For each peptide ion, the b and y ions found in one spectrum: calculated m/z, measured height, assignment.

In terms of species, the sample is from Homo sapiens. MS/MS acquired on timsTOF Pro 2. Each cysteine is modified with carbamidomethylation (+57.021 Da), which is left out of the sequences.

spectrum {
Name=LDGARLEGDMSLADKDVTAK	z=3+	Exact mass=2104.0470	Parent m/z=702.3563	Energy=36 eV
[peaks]
776.415=100.00% [y7]
573.266=98.24% [b11^2]
927.453=85.99% [b9]
524.288=83.35% [y10^2]
480.772=78.96% [y9^2]
1047.568=71.04% [y10]
589.808=70.17% [y11^2]
1058.494=68.41% [b10]
1145.526=62.30% [b11]
626.362=57.91% [b6]
938.975=51.76% [y18^2]
847.452=50.88% [y8]
1258.610=50.00% [b12]
418.266=44.73% [y4]
812.426=42.99% [b8]
755.405=41.24% [b7]
1444.674=40.36% [b14]
661.388=9.65% [y6]
}

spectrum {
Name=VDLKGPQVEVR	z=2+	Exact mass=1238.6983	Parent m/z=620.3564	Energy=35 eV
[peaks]
784.431=100.00% [y7]
513.303=70.02% [b5]
727.410=58.64% [y6]
610.356=57.32% [b6]
456.282=53.32% [b4]
630.357=52.69% [y5]
328.187=52.00% [b3]
274.187=51.32% [y2]
403.230=48.00% [y3]
1025.610=37.99% [y9]
912.526=36.01% [y8]
1140.637=26.00% [y10]
966.525=18.01% [b9]
}

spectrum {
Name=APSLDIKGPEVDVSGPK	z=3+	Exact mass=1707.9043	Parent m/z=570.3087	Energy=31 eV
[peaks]
770.914=100.00% [y15^2]
487.287=98.63% [y5]
556.801=94.53% [y11^2]
727.398=91.80% [y14^2]
613.343=86.96% [y12^2]
670.856=63.72% [y13^2]
927.478=63.72% [y9]
484.240=56.15% [b5]
492.753=56.15% [y10^2]
464.243=50.00% [y9^2]
388.219=49.32% [y4]
701.383=47.95% [y7]
733.380=47.27% [b15^2]
725.419=44.53% [b7]
602.314=34.25% [y6]
819.441=34.25% [y16^2]
1112.595=26.03% [y11]
984.500=23.29% [y10]
}

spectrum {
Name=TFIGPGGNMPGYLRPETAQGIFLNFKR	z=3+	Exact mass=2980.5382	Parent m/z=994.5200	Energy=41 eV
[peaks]
838.965=100.00% [y14^2]
994.488=97.90% [b19^2]
1367.218=89.45% [y25^2]
1119.596=88.43% [y19^2]
1192.546=87.35% [b12]
1404.221=77.88% [b26^2]
875.408=76.86% [b9]
1520.822=73.68% [y13]
1310.676=71.58% [y24^2]
573.303=67.38% [b6]
249.123=58.94% [b2]
1282.166=53.66% [y23^2]
994.583=52.64% [y8]
1022.999=50.54% [b20^2]
1054.076=49.46% [y18^2]
1122.642=49.46% [y9]
930.459=48.41% [b18^2]
744.367=46.31% [b8]
630.325=27.37% [b7]
1205.128=27.37% [y21^2]
824.478=22.11% [y6]
}

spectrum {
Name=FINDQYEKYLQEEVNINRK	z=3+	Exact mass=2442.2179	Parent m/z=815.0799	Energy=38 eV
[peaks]
850.894=100.00% [b13^2]
743.452=94.24% [y6]
913.476=91.36% [y14^2]
703.375=89.40% [y11^2]
1035.019=79.79% [y16^2]
417.257=77.88% [y3]
1038.489=71.14% [b8]
831.944=69.24% [y13^2]
530.341=61.52% [y4]
621.844=61.52% [y10^2]
786.372=59.62% [b12^2]
721.851=56.74% [b11^2]
1092.040=55.76% [y17^2]
872.495=52.88% [y7]
1148.582=51.90% [y18^2]
1405.743=51.90% [y11]
781.352=50.00% [b6]
644.384=45.19% [y5]
1129.596=42.31% [y9]
375.203=37.50% [b3]
303.214=29.81% [y2]
977.505=29.81% [y15^2]
1001.537=26.93% [y8]
1201.552=22.12% [b9]
1314.636=8.65% [b10]
}

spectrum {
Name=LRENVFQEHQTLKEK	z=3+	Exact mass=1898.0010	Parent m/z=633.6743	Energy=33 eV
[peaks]
887.473=100.00% [b7]
442.253=88.53% [y7^2]
691.844=82.76% [b11^2]
1140.601=82.76% [y9]
577.291=73.78% [b9^2]
748.386=73.78% [b12^2]
641.320=72.12% [b10^2]
759.415=72.12% [b6]
276.155=66.41% [y2]
883.500=59.03% [y7]
644.338=56.54% [y10^2]
404.250=47.53% [y3]
746.441=46.73% [y6]
612.346=42.63% [b5]
618.382=41.80% [y5]
1016.516=37.70% [b8]
1287.669=19.68% [y10]
876.955=7.38% [b14^2]
}

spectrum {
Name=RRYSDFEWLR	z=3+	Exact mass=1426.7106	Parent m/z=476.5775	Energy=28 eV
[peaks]
339.670=100.00% [b5^2]
570.765=48.85% [b8^2]
477.725=46.53% [b7^2]
238.640=38.84% [b3^2]
627.307=36.91% [b9^2]
603.325=36.16% [y4]
750.393=34.23% [y5]
474.282=30.00% [y3]
636.312=28.86% [y9^2]
954.443=23.84% [b7]
952.452=18.46% [y7]
288.203=10.77% [y2]
1115.516=4.23% [y8]
476.273=3.46% [b3]
}

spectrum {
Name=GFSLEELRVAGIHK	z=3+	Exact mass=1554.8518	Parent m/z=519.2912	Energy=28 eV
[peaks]
676.388=100.00% [y12^2]
390.746=73.39% [y7^2]
576.330=63.13% [y10^2]
632.872=53.52% [y11^2]
511.809=33.64% [y9^2]
447.288=30.76% [y8^2]
292.129=20.51% [b3]
454.277=18.59% [y4]
780.484=16.66% [y7]
284.172=15.71% [y2]
624.383=14.75% [y6]
525.314=14.43% [y5]
}

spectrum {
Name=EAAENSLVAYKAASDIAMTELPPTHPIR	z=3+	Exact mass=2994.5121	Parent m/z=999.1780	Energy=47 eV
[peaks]
817.468=100.00% [y7]
760.865=81.05% [b15^2]
515.210=68.07% [b5]
580.825=63.92% [y10^2]
795.919=58.59% [y14^2]
885.431=58.59% [b9]
409.238=50.88% [y7^2]
623.362=48.51% [y5]
1291.683=45.56% [y11]
201.087=44.38% [b2]
852.926=39.65% [b17^2]
968.970=39.65% [b19^2]
385.256=38.45% [y3]
646.345=38.45% [y11^2]
1141.104=38.45% [y21^2]
1091.570=36.08% [y20^2]
715.326=34.33% [b7]
720.415=34.33% [y6]
602.242=33.72% [b6]
930.552=30.18% [y8]
1059.595=30.18% [y9]
1160.642=27.81% [y10]
814.394=26.03% [b8]
1298.184=26.03% [y24^2]
1362.720=23.67% [y12]
918.446=18.35% [b18^2]
1362.705=16.56% [y25^2]
1048.495=5.33% [b10]
}

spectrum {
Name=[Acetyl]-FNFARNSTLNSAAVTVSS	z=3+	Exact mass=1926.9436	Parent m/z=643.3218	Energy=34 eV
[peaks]
980.458=100.00% [b8]
490.733=72.61% [b8^2]
948.500=72.61% [y10]
739.384=60.01% [y15^2]
1049.547=47.36% [y11]
879.411=46.31% [b7]
835.416=42.11% [y9]
1093.542=33.69% [b9]
}

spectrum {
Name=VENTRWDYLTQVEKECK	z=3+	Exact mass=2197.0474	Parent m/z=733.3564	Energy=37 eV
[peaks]
460.729=100.00% [y7^2]
693.324=81.05% [y5]
511.253=58.40% [y8^2]
703.839=56.84% [b11^2]
1064.480=56.84% [b8]
639.809=54.20% [b10^2]
649.326=51.56% [y10^2]
567.795=51.07% [y9^2]
532.743=46.85% [b8^2]
589.285=45.80% [b9^2]
985.475=41.58% [y15^2]
946.463=39.99% [b15^2]
436.186=36.30% [y3]
901.416=36.30% [b7]
307.143=35.79% [y2]
920.451=34.20% [y7]
1134.582=32.10% [y9]
1505.738=28.42% [b12]
792.392=27.91% [y6]
564.281=27.37% [y4]
1021.498=22.63% [y8]
786.389=18.95% [b6]
1049.997=6.32% [y16^2]
1177.564=4.74% [b9]
1278.611=4.74% [b10]
}

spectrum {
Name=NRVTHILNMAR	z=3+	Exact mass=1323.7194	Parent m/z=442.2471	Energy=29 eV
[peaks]
471.267=100.00% [b4]
427.737=38.55% [y7^2]
304.667=36.55% [b5^2]
608.326=35.74% [b5]
604.324=34.94% [y5]
271.151=32.13% [b2]
359.207=31.74% [y6^2]
491.239=29.32% [y4]
717.408=26.90% [y6]
370.220=25.71% [b3]
854.466=25.29% [y7]
721.410=22.49% [b6]
377.197=18.87% [y3]
}

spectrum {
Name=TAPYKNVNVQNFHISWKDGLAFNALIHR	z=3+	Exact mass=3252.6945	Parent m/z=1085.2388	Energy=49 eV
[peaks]
814.439=100.00% [y14^2]
609.383=92.04% [y5]
1354.759=77.29% [y12]
1627.870=77.29% [y14]
1072.040=76.12% [b18^2]
615.317=73.88% [b11^2]
1226.664=64.79% [y11]
1111.637=39.77% [y10]
}

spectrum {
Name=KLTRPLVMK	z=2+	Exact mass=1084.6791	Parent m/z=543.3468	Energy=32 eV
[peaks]
844.507=100.00% [y7]
709.472=73.00% [b6]
957.591=61.47% [y8]
587.359=60.94% [y5]
278.153=37.94% [y2]
808.540=37.94% [b7]
499.335=29.32% [b4]
743.460=28.15% [y6]
377.222=25.85% [y3]
939.581=17.24% [b8]
}